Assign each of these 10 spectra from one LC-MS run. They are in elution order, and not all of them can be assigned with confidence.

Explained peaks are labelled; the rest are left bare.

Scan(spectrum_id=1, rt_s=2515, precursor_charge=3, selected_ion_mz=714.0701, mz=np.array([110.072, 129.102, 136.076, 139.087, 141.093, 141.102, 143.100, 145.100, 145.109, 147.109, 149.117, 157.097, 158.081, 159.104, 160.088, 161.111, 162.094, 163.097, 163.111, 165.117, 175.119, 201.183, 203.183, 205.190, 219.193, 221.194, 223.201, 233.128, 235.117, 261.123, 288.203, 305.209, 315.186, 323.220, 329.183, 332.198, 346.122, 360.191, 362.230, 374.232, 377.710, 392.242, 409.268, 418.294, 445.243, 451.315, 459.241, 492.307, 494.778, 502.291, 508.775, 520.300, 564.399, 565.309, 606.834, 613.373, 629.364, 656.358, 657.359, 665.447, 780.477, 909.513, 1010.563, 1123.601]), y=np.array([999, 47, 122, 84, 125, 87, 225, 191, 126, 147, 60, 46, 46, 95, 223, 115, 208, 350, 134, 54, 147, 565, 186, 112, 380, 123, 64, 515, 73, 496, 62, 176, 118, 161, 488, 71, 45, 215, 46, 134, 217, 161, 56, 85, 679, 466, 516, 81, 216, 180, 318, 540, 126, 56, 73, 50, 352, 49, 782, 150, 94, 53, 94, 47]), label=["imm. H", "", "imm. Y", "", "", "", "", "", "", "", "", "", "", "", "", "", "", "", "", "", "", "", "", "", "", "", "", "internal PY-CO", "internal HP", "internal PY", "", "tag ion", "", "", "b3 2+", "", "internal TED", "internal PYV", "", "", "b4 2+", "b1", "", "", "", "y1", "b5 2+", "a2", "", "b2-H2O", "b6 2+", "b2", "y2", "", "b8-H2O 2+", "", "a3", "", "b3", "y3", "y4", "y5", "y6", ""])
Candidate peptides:
1. [iTRAQ8plex]-SQHPYVLTEDTLK[iTRAQ8plex] at M+1, very strong
Bonds covered: 12 of 12; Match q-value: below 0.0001; Order not fixed by the main ion series: none

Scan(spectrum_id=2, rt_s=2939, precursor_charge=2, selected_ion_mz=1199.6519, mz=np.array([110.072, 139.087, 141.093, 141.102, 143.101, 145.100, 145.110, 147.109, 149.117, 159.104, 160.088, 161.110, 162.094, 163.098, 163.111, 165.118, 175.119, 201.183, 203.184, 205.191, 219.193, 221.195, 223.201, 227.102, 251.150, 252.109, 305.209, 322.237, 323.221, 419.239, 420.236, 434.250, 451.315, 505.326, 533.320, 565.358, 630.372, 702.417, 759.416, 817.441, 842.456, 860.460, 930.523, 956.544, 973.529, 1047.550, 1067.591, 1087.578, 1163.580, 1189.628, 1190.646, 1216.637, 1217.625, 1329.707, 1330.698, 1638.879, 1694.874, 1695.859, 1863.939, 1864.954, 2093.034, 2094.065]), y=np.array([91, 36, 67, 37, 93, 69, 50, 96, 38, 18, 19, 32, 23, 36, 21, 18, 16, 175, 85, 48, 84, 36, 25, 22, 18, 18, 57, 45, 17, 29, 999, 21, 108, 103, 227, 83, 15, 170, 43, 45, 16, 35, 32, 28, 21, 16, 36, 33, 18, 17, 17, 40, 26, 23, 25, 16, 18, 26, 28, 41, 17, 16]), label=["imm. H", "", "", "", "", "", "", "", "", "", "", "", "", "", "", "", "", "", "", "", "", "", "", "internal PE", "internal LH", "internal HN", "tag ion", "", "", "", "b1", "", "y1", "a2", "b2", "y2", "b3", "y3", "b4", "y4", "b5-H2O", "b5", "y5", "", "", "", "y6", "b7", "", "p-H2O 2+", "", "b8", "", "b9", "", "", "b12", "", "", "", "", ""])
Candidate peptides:
1. [iTRAQ8plex]-DLPETLNELHLDHNK[iTRAQ8plex] at M+2, moderate
2. [iTRAQ8plex]-DLPETLN[Deamidated]ELHLDHNK[iTRAQ8plex] at M+1, very weak

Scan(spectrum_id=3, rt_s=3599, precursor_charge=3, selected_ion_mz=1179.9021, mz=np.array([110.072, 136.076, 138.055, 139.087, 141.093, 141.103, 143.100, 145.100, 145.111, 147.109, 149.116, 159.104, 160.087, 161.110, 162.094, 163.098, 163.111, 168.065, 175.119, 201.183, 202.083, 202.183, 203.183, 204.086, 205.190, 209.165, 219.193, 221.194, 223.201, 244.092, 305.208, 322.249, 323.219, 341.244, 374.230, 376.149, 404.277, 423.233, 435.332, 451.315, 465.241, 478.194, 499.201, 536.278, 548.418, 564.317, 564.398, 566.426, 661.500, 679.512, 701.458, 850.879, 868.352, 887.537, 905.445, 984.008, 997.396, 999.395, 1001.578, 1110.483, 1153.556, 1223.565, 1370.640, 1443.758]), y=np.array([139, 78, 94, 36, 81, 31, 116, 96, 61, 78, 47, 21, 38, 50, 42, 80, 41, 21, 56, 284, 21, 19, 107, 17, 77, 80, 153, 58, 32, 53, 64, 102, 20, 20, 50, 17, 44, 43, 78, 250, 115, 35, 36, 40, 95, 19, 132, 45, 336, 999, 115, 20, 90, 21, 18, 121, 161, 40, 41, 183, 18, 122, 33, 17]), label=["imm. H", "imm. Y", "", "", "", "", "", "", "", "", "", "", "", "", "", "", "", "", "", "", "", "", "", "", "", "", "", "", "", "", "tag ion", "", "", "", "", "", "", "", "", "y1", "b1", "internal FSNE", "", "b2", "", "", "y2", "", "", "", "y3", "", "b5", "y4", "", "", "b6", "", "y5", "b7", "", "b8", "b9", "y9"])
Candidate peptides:
1. [iTRAQ8plex]-C[Carbamidomethyl]AGC[Carbamidomethyl]DELIFSNEYTQAENQNWHLK[iTRAQ8plex] at M+2, strong
Bonds covered: 13 of 23; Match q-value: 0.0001; Order not fixed by the main ion series: G3-D5, S10-Q15, A16-Q19

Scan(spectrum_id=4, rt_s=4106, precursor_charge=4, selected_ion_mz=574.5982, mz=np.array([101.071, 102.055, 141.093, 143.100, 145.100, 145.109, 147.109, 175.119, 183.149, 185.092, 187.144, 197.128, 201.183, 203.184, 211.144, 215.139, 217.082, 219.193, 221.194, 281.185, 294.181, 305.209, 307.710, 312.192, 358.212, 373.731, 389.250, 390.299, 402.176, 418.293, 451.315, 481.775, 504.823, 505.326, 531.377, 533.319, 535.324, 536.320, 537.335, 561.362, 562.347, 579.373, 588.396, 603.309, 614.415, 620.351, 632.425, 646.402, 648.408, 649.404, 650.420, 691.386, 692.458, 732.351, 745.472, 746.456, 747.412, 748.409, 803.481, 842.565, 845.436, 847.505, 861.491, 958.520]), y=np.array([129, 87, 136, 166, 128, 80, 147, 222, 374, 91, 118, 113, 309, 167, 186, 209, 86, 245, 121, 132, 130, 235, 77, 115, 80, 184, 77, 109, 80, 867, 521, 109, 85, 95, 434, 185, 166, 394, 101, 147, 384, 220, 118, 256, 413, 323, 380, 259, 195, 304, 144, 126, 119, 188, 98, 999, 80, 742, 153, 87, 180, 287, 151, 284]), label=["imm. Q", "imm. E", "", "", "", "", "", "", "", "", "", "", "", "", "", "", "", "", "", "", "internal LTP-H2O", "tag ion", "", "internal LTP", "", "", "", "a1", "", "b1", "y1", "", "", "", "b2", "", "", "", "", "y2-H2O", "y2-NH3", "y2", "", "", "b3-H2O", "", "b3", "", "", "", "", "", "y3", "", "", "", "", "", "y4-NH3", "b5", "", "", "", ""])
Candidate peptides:
1. [iTRAQ8plex]-LLTPITTLTSEQIQK[iTRAQ8plex] at M+1, very strong
Bonds covered: 7 of 14; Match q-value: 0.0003; Order not fixed by the main ion series: P4-I5, T6-Q12

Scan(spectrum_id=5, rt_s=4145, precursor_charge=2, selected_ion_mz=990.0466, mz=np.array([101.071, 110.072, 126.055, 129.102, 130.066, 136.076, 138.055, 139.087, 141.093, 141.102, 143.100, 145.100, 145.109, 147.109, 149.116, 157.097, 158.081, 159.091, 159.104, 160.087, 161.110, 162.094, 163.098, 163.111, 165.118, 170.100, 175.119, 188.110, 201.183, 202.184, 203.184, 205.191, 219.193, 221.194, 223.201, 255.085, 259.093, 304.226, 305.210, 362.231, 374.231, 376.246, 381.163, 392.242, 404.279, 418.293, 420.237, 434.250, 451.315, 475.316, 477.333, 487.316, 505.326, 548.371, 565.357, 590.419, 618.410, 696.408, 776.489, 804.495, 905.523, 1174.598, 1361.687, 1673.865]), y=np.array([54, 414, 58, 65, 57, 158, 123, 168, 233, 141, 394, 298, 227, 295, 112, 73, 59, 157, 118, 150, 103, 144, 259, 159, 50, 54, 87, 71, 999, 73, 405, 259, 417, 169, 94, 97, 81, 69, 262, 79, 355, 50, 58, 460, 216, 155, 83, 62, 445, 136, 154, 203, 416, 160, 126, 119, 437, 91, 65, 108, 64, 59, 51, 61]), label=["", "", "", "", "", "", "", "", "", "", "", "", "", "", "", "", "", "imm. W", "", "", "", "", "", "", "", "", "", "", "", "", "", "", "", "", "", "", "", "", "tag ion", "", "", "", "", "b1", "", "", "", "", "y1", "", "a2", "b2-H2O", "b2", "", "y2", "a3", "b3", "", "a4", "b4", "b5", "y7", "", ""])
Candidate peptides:
1. [iTRAQ8plex]-SLLWTETFMNK[iTRAQ8plex] at M+1, very strong
Bonds covered: 7 of 10; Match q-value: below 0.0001; Order not fixed by the main ion series: E6-M9

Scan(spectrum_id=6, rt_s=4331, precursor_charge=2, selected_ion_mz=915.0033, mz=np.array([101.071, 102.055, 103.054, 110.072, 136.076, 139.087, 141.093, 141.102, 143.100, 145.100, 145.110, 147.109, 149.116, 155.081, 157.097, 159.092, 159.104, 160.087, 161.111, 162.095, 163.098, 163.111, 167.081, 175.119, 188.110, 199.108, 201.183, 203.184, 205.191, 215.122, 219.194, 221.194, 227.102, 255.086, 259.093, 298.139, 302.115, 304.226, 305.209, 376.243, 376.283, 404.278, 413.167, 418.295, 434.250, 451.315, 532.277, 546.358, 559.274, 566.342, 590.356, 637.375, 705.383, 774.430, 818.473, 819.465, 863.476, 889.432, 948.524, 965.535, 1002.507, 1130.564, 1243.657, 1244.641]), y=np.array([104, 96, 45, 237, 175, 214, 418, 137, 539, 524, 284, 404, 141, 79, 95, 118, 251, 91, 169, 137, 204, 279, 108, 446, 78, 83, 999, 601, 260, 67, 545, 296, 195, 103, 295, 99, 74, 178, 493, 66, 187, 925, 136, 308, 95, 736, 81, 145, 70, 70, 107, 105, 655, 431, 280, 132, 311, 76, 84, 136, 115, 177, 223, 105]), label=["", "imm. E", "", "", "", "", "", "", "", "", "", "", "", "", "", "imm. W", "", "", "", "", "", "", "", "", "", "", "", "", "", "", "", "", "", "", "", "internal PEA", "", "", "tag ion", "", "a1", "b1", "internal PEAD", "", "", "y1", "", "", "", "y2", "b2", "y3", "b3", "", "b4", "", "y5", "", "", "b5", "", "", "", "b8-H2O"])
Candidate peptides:
1. [iTRAQ8plex]-VWDLFPEADK[iTRAQ8plex] at M+1, very strong
Bonds covered: 8 of 9; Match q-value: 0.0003; Order not fixed by the main ion series: P6-E7

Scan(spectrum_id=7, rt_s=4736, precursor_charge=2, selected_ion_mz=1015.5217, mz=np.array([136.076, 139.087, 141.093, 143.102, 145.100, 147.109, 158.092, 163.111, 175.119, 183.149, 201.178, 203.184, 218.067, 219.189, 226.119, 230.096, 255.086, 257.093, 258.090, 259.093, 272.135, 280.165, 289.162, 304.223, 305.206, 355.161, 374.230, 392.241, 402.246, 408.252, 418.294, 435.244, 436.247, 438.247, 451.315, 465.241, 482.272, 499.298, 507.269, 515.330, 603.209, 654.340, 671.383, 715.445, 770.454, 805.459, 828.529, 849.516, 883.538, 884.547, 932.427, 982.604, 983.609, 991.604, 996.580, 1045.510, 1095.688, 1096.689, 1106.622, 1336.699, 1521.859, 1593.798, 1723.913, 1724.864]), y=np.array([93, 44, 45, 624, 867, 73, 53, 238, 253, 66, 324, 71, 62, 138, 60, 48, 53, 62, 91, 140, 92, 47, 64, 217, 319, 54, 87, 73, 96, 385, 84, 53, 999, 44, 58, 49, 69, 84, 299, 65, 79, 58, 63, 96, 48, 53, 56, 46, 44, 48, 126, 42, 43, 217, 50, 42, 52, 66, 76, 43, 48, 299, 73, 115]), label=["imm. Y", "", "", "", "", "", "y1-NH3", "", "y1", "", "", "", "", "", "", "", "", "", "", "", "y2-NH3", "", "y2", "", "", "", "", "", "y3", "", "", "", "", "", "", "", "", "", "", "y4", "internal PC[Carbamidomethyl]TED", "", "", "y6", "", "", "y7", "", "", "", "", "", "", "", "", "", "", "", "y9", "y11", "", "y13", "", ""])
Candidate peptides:
1. [iTRAQ8plex]-MPC[Carbamidomethyl]TEDYLSLILNR at M+1, very strong
Bonds covered: 9 of 13; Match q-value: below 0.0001; Order not fixed by the main ion series: P2-C3, T4-E5, D6-Y7, S9-L10

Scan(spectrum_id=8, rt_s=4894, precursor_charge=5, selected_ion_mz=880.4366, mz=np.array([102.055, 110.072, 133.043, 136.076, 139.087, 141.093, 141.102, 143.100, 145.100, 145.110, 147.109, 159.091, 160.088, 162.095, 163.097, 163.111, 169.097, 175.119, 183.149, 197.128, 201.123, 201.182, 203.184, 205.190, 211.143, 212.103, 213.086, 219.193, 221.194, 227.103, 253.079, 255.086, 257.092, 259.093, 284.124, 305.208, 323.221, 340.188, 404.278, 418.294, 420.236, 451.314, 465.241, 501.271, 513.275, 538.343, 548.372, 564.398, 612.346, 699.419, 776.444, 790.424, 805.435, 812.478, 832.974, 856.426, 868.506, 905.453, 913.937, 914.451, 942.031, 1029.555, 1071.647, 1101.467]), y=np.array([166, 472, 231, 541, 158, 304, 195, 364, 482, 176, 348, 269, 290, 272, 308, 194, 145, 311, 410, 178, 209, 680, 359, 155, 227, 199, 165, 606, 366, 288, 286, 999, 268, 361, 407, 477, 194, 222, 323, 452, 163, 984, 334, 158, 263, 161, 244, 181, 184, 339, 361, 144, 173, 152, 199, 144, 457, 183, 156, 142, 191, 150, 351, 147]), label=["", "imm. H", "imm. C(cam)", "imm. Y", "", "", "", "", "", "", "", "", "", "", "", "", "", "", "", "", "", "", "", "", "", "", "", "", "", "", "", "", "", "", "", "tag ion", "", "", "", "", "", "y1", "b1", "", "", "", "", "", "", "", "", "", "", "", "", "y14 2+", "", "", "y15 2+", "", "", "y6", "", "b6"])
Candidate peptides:
1. [iTRAQ8plex]-C[Carbamidomethyl]PDYTC[Carbamidomethyl]PITFSSPADITILLDGSASVGSHNFDTTK[iTRAQ8plex] at M+2, weak

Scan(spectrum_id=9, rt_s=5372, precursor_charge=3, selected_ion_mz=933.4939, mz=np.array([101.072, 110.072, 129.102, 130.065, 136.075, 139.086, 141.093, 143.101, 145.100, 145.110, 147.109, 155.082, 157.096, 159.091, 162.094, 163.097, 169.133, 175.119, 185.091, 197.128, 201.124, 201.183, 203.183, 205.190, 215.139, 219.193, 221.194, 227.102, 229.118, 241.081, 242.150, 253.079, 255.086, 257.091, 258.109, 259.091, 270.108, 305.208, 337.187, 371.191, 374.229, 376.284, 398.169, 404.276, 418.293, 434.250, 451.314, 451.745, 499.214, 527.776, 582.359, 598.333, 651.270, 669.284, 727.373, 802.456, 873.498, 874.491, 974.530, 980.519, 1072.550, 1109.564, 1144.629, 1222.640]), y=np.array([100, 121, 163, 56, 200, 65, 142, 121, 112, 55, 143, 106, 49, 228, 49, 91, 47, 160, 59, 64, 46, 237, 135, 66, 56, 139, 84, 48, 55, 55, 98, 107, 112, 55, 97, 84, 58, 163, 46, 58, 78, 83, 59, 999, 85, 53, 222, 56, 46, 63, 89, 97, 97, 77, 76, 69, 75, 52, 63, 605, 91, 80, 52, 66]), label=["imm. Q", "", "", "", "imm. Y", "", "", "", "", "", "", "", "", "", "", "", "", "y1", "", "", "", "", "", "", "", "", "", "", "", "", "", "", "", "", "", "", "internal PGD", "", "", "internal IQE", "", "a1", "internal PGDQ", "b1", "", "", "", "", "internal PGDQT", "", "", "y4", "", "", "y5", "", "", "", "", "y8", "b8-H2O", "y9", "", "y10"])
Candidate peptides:
1. [iTRAQ8plex]-VPGDQTSTIIQELEPGVEYFIR at M+3, moderate
2. [iTRAQ8plex]-VPGDQTSTIIQ[Deamidated]ELEPGVEYFIR at M+2, very weak

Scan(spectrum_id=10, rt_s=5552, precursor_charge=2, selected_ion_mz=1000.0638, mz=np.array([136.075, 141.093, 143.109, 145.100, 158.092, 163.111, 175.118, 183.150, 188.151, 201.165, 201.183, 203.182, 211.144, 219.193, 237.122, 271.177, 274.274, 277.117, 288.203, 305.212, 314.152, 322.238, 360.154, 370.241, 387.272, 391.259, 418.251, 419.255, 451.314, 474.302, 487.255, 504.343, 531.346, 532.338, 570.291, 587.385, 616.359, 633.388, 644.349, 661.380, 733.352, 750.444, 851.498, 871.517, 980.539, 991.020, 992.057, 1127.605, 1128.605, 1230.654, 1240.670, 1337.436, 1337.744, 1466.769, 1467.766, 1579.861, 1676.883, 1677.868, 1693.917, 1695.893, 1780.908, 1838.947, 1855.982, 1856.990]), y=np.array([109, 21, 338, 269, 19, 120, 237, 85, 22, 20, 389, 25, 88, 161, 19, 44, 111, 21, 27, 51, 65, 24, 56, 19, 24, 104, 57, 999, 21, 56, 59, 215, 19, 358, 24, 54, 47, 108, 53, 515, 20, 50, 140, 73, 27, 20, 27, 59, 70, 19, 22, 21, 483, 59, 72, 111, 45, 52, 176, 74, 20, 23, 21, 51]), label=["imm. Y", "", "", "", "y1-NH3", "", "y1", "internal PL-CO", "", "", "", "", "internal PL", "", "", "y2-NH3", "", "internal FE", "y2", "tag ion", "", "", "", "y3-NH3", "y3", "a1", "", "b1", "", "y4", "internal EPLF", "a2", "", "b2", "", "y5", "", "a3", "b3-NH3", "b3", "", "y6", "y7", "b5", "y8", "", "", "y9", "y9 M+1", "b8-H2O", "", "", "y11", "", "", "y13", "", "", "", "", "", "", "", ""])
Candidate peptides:
1. [iTRAQ8plex]-NLEPLFETYLSVLR at M+1, very strong
Bonds covered: 12 of 13; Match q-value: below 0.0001; Order not fixed by the main ion series: P4-L5

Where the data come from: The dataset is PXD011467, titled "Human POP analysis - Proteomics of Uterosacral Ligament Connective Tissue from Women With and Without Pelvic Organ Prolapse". Taxon: Homo sapiens. Sample details: material: uterosacral ligament connective tissue. Digestion was done with trypsin. Recorded on Q Exactive.